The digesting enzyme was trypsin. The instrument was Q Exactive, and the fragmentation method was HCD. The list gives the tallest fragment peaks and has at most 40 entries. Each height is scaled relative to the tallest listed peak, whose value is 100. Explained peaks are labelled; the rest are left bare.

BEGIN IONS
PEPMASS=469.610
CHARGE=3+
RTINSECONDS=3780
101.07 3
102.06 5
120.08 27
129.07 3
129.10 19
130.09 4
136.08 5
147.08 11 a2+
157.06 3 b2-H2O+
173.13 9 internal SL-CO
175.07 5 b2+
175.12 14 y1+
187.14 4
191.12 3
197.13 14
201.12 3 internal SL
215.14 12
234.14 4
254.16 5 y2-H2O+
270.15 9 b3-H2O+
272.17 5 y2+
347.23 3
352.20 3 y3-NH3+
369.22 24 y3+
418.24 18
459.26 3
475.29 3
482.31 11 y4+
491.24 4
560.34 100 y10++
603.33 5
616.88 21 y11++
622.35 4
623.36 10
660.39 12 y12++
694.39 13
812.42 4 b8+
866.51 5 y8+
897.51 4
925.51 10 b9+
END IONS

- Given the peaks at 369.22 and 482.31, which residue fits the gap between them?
  Between the peaks lies a gap of 113.09, matching leucine or isoleucine (L/I), for which the residue mass is 113.08.

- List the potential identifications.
  1. SSLPRPSSILPPR	confident

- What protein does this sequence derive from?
  Microtubule-associated protein 2 (MAP2, P11137, Homo sapiens), residues 1539 to 1551; it is shared, with other genes numbering 1.